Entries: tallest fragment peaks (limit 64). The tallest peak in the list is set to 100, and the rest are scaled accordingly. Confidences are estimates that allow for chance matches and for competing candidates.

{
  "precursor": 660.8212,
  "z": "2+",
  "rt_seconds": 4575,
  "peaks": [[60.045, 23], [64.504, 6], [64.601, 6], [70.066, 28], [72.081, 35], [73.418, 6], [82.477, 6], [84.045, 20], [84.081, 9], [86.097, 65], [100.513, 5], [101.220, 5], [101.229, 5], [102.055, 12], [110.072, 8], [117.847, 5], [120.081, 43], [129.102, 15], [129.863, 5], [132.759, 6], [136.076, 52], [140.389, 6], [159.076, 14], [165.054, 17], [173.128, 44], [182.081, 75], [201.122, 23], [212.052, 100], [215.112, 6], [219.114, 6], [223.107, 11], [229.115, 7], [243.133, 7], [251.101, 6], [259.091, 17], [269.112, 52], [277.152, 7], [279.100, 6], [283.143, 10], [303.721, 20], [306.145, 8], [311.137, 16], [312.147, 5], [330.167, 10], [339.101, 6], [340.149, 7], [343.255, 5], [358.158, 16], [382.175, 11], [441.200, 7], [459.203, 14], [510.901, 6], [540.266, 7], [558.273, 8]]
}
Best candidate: SLEEVIYFASY
Reliability: almost certain
Alternative assignments: -
Modified residues: none | Formula: C63H89N11O20 | Error: -0.5 ppm | Backbone bonds with an ion: 7 of 10 | Taxon: Fructobacillus tropaeoli
Annotated peaks: 60.045 -> a1 | 72.081 -> immonium V | 84.045 -> immonium E-18 | 86.097 -> immonium L/I | 102.055 -> immonium E | 120.081 -> immonium F | 136.076 -> immonium Y | 159.076 -> internal AS | 173.128 -> a2 | 182.081 -> y1 | 201.122 -> b2 | 219.114 -> internal FA | 243.133 -> internal LE | 251.101 -> y2-18 | 259.091 -> internal EE | 269.112 -> y2 | 277.152 -> internal IY | 283.143 -> internal YF-28 | 306.145 -> internal FAS | 311.137 -> internal YF | 330.167 -> b3 | 340.149 -> y3 | 358.158 -> internal EEV | 382.175 -> internal YFA | 441.200 -> b4-18 | 459.203 -> b4 | 540.266 -> b5-18 | 558.273 -> b5

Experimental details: Organism of origin: Fructobacillus tropaeoli. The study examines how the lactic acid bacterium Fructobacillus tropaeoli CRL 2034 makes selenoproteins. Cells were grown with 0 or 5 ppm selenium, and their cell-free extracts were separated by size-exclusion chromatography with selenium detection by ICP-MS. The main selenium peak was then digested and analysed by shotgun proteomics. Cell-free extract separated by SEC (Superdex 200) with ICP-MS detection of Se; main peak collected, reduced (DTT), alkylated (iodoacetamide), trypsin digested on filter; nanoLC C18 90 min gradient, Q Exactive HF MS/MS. Conditions of this sample: strain: CRL 2034; material: cell-free extract; medium: MRSf; time: 24 h growth; extract: size-exclusion chromatography selenium peak fraction, trypsin digest. Enzyme: trypsin. Mass spectrometer: Q Exactive HF. Fragmentation method: HCD.